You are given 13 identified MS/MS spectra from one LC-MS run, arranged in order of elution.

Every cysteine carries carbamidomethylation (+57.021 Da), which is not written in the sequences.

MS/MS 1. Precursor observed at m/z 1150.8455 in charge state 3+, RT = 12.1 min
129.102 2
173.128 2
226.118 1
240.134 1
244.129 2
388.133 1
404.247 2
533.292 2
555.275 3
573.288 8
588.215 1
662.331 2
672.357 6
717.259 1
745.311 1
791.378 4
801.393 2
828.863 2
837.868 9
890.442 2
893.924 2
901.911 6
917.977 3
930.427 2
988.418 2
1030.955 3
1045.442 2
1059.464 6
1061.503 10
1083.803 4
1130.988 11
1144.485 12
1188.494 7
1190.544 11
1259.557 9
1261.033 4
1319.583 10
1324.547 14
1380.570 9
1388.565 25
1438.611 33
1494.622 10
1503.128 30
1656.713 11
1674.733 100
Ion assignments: 129.102 (y1-H2O), 173.128 (a2), 244.129 (internal-DK), 388.133 (internal-EEE), 404.247 (y3), 533.292 (y4), 555.275 (b5-H2O), 573.288 (b5), 662.331 (y5), 672.357 (b6), 791.378 (y6), 801.393 (b7), 828.863 (y14-H2O++), 837.868 (y14++), 890.442 (y7), 901.911 (y15++), 930.427 (b8), 1030.955 (y17++), 1059.464 (b9), 1061.503 (y9), 1130.988 (y19++), 1144.485 (p-NH3+++), 1190.544 (y10), 1259.557 (b11), 1319.583 (y11), 1324.547 (y22++), 1380.570 (y23-NH3++), 1438.611 (y24++), 1494.622 (y25-NH3++), 1503.128 (y25++), 1656.713 (y14-H2O), 1674.733 (y14)
ID: TVDKEVEEEEAEEEKPEEEEGNVEEEKEK with an M+2 precursor
Probability: 0.99
Cleavages seen: 19 of 28

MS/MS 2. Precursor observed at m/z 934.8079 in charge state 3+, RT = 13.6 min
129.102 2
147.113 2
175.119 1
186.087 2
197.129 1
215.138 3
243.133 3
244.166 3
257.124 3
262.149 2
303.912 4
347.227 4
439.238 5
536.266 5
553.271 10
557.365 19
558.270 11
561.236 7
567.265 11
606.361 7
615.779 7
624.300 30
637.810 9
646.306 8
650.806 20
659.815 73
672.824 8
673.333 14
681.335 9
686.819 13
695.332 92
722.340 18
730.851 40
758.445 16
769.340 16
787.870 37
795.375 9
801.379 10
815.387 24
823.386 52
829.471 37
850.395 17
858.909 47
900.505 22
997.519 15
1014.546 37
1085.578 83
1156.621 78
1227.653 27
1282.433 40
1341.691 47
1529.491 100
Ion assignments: 129.102 (y1-H2O), 147.113 (y1), 186.087 (internal-NA), 197.129 (internal-IT-H2O), 215.138 (internal-IT), 257.124 (internal-NAA), 347.227 (y3), 439.238 (b5), 557.365 (y5), 558.270 (b12-H2O++), 567.265 (b12++), 615.779 (b13-NH3++), 624.300 (b13++), 650.806 (b14-H2O++), 659.815 (b14++), 686.819 (b15-NH3++), 695.332 (b15++), 722.340 (b16-NH3++), 730.851 (b16++), 758.445 (y7), 787.870 (b17++), 823.386 (b18++), 829.471 (y8), 850.395 (b19-NH3++), 858.909 (b19++), 900.505 (y9), 997.519 (y10-NH3), 1014.546 (y10), 1085.578 (y11), 1156.621 (y12), 1227.653 (y13), 1341.691 (y14)
ID: GPAGRPHSASNTNAAANAAANAANSPITVK with an M+1 precursor
Probability: 0.99
Cleavages seen: 16 of 29

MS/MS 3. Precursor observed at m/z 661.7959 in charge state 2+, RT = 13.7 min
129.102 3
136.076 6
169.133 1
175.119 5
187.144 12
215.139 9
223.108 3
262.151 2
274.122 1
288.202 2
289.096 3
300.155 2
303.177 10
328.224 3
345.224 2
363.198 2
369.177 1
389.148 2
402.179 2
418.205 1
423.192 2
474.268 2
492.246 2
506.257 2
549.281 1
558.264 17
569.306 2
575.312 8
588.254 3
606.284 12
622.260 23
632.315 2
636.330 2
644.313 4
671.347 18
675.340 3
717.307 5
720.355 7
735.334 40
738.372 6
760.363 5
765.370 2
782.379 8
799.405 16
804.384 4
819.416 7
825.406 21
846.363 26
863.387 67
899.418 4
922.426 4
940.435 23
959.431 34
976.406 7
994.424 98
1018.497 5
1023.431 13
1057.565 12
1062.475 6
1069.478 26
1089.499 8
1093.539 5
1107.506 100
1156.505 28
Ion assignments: 136.076 (imm Y), 175.119 (y1), 223.108 (a2), 345.224 (y3), 474.268 (y4), 575.312 (y5), 738.372 (y6), 825.406 (y7), 922.426 (y8-H2O), 940.435 (y8), 1069.478 (y9), 1156.505 (y10)
ID: YSEDSYTEAVR with an M+3 precursor
Probability: 0.99
Cleavages seen: 9 of 10

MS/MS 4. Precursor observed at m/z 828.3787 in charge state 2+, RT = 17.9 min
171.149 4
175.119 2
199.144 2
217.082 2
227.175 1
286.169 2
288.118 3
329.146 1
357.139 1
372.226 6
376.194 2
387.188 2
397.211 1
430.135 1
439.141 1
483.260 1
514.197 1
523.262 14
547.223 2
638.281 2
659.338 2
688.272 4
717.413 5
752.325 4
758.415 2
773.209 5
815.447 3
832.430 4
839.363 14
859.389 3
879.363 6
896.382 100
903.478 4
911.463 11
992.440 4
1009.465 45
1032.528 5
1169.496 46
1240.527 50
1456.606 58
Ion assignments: 171.149 (a2), 175.119 (y1), 199.144 (b2), 217.082 (internal-SE), 288.118 (internal-SEA), 376.194 (y3), 387.188 (internal-VSEA), 397.211 (b4-H2O), 523.262 (y4), 638.281 (y5), 752.325 (y6), 839.363 (y7), 879.363 (y8-NH3), 896.382 (y8), 992.440 (y9-NH3), 1009.465 (y9), 1169.496 (y10), 1240.527 (y11), 1456.606 (y13)
ID: VVSEACIGSNDFSNR with an M+1 precursor
Probability: 0.99
Cleavages seen: 11 of 14

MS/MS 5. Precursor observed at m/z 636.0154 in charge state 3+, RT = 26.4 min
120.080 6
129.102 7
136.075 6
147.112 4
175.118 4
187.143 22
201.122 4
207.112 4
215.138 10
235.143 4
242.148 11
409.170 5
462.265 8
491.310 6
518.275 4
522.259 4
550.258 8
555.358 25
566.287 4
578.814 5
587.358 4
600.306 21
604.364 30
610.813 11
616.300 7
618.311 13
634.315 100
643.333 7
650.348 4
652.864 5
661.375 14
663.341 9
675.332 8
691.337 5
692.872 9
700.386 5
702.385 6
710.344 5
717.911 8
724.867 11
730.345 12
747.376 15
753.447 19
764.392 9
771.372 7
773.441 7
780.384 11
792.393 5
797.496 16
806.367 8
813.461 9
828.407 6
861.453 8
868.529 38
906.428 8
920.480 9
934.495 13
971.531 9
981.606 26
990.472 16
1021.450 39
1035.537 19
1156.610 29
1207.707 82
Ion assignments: 129.102 (y1-H2O), 147.112 (y1), 187.143 (a2), 215.138 (b2), 409.170 (y3), 518.275 (y9++), 522.259 (y4), 578.814 (y11-CH4SO++), 610.813 (y11++), 643.333 (y12-CH4SO++), 650.348 (y5), 675.332 (y12++), 692.872 (y13-CH4SO++), 724.867 (y13++), 764.392 (y6), 780.384 (y14-NH3++), 934.495 (y8), 1035.537 (y9)
ID: TILQVEGQTGLNKLM(ox)DK with an M+2 precursor
Probability: 0.98
Cleavages seen: 11 of 16

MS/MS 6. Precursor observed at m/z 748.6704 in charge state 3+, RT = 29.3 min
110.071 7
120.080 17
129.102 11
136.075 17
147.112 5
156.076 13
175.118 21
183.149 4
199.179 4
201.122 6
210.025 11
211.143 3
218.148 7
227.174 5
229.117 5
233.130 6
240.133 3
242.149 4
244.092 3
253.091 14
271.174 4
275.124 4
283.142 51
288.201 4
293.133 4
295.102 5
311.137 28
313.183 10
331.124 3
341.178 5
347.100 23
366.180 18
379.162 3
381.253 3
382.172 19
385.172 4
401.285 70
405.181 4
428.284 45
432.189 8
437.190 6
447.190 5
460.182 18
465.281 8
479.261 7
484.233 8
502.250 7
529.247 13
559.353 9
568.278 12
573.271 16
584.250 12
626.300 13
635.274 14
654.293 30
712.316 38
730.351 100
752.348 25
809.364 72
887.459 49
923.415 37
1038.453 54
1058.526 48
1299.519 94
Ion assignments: 110.071 (imm H), 120.080 (imm F), 136.075 (imm Y), 156.076 (y1), 242.149 (internal-LQ), 275.124 (y2-H2O), 283.142 (a2), 293.133 (y2), 311.137 (b2), 313.183 (internal-ALQ), 382.172 (b3), 405.181 (y8++), 437.190 (y4), 584.250 (y5), 712.316 (y7), 809.364 (y8), 923.415 (y9), 1038.453 (y10), 1299.519 (y12)
ID: FYALQALHTCDNPGAFSGHH with an M+1 precursor
Probability: 0.90
Other possibilities: FYALQ(deam)ALHTCDNPGAFSGHH 0.05
Cleavages seen: 11 of 19

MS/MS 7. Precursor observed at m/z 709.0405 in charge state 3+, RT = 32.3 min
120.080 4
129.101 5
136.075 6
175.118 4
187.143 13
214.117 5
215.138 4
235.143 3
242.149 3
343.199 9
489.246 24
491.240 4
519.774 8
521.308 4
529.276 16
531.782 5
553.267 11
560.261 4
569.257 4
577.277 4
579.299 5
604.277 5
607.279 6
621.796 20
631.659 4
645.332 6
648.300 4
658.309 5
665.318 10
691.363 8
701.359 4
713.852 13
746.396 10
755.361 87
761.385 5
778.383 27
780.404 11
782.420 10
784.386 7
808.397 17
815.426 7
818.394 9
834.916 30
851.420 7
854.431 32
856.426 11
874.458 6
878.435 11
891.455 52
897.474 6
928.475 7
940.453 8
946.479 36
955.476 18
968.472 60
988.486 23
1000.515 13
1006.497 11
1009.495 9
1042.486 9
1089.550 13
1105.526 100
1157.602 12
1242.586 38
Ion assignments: 175.118 (y1), 187.143 (a2), 214.117 (internal-NV), 215.138 (b2), 242.149 (internal-LQ), 343.199 (b3), 529.276 (y5), 553.267 (y10++), 621.796 (y11++), 658.309 (y6), 713.852 (y13++), 755.361 (y7), 778.383 (y14++), 834.916 (y15++), 854.431 (y8), 891.455 (b16++), 946.479 (y17-H2O++), 955.476 (y17++), 968.472 (y9), 1105.526 (y10), 1242.586 (y11)
ID: TLQLLEALHHNVPEGEAPR with an M+1 precursor
Probability: 0.98
Cleavages seen: 14 of 18

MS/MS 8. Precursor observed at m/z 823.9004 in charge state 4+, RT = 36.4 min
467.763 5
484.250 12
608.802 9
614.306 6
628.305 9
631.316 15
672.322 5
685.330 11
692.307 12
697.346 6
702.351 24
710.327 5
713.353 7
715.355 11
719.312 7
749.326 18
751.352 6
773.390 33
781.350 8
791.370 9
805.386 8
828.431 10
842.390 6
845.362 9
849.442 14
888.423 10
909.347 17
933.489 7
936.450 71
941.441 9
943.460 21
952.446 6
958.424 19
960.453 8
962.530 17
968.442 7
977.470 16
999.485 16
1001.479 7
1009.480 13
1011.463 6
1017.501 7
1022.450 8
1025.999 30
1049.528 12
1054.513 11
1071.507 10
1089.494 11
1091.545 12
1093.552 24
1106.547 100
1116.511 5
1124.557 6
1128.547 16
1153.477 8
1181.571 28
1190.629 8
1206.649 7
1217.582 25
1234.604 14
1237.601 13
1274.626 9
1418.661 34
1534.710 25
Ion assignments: 484.250 (y4), 608.802 (y11-H2O++), 614.306 (y5-NH3), 631.316 (y5), 685.330 (y6-NH3), 702.351 (y6), 773.390 (y7), 849.442 (y24+++), 936.450 (y8), 1049.528 (y9), 1106.547 (y10), 1181.571 (y22++), 1217.582 (y11-NH3), 1234.604 (y11), 1534.710 (y14)
ID: TTSEAEQAIN(deam)GLKAETIDGQQGLYAAFHEAK
Probability: 0.85
Cleavages seen: 11 of 30

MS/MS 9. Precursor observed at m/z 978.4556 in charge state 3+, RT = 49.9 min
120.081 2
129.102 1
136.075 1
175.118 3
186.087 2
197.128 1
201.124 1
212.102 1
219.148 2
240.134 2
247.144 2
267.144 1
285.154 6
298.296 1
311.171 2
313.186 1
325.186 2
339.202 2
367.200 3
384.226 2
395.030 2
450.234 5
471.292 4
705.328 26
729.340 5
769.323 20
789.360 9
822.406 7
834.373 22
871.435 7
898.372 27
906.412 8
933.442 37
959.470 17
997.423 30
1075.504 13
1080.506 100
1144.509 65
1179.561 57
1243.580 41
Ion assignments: 120.081 (imm F), 175.118 (y1), 186.087 (b2), 201.124 (internal-VT), 219.148 (internal-VF-CO), 247.144 (internal-VF), 267.144 (b3-H2O), 285.154 (b3), 367.200 (b4-NH3), 384.226 (b4), 705.328 (y6-CH4SO), 769.323 (y6), 834.373 (y7-CH4SO), 898.372 (y7), 933.442 (y8-CH4SO), 959.470 (b18-H2O++), 997.423 (y8), 1080.506 (y9-CH4SO), 1144.509 (y9), 1243.580 (y10)
ID: QGVVTMEESKTAEDALVFVEGM(ox)QFDR with an M+1 precursor
Probability: 0.90
Cleavages seen: 9 of 25

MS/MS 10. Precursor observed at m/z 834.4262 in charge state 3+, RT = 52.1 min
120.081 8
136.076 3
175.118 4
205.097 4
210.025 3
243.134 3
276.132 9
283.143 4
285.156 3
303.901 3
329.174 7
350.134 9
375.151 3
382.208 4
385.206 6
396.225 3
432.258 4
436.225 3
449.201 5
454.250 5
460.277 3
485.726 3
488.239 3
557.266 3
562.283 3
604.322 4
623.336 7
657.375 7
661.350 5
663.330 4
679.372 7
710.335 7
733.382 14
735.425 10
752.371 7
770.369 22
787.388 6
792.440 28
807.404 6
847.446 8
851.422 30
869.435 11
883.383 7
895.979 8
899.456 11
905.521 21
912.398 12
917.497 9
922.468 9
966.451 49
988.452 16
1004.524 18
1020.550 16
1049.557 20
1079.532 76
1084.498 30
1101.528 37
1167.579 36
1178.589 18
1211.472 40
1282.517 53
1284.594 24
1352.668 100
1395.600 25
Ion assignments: 120.081 (imm F), 175.118 (y1), 350.134 (b3), 375.151 (internal-SADT), 449.201 (b4), 454.250 (y4), 562.283 (b5), 661.350 (b6), 733.382 (y14++), 735.425 (y7), 792.440 (y8), 905.521 (y9), 1020.550 (y10), 1352.668 (y13)
ID: SDFVLVSADTISNMDLGPALAAHR with an M+1 precursor
Probability: 0.99
Cleavages seen: 12 of 23

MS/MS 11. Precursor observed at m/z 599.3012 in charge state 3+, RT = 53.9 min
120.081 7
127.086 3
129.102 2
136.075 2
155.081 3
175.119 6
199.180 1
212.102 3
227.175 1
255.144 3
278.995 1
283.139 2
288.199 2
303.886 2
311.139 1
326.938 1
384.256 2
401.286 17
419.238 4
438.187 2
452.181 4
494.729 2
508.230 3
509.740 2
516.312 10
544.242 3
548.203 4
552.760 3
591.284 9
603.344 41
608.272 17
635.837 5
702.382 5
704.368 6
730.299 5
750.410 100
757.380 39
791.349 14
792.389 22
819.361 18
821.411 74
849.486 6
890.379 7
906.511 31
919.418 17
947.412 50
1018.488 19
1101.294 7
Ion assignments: 120.081 (imm F), 127.086 (a2), 155.081 (b2), 175.119 (y1), 199.180 (internal-LL-CO), 212.102 (b3), 227.175 (internal-LL), 255.144 (a4), 283.139 (b4), 288.199 (y2), 384.256 (y3-NH3), 401.286 (y3), 516.312 (y4), 548.203 (b7), 603.344 (y5), 750.410 (y6), 757.380 (y15++), 819.361 (b10), 821.411 (y17++), 849.486 (y7), 919.418 (a12), 947.412 (b12)
ID: GPGAGADVTAAGVFSDLLR, carrying a sodium ion in place of a proton (+21.982 Da) at an undetermined site
Probability: 0.90

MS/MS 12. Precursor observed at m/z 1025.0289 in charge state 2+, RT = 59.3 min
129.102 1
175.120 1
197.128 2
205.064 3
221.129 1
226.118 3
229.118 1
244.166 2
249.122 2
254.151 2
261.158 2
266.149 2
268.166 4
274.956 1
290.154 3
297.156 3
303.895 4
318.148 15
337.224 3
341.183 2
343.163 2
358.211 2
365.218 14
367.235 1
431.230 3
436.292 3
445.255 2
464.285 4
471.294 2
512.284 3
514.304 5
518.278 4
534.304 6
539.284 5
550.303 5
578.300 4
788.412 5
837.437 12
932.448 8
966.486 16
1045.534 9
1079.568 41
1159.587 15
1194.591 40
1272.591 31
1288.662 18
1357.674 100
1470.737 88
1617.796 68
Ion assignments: 175.120 (y1), 197.128 (internal-PV), 205.064 (b2), 229.118 (internal-DL), 254.151 (b3-CH4SO), 261.158 (internal-LF), 290.154 (a3), 318.148 (b3), 367.235 (b4-CH4SO), 431.230 (b4), 514.304 (b5-CH4SO), 534.304 (y4), 550.303 (a5), 578.300 (b5), 837.437 (y7), 966.486 (y8), 1079.568 (y9), 1194.591 (y10), 1357.674 (y11), 1470.737 (y12), 1617.796 (y13)
ID: M(ox)GLLFIYDLETTTPVYR with an M+1 precursor
Probability: 0.99
Cleavages seen: 11 of 16

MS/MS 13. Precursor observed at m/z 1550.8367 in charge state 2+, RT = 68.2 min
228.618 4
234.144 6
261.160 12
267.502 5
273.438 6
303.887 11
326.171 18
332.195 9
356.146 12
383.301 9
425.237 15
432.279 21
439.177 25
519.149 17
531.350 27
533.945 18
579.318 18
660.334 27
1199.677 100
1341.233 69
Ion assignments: 234.144 (y2), 261.160 (b2), 326.171 (internal-DPI), 332.195 (b3), 356.146 (internal-PEE), 425.237 (internal-VDPI), 432.279 (y4), 531.350 (y5), 660.334 (b6), 1199.677 (y11)
ID: FLANVDPIDVATSLVDLDPEETLVVVVSK with an M+3 precursor
Probability: 0.90
Cleavages seen: 7 of 28

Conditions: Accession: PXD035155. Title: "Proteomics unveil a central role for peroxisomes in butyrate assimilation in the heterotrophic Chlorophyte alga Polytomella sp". The sample was obtained from Polytomella sp. SAG 198.80. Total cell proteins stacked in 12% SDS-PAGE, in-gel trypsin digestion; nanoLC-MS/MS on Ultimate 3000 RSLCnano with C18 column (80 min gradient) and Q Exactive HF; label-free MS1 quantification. The sample: strain: SAG 198.80; material: cells; medium: HAP medium with acetate (1 gC/L); time: exponential growth phase. The proteins had been digested by trypsin. Instrument: Q Exactive HF.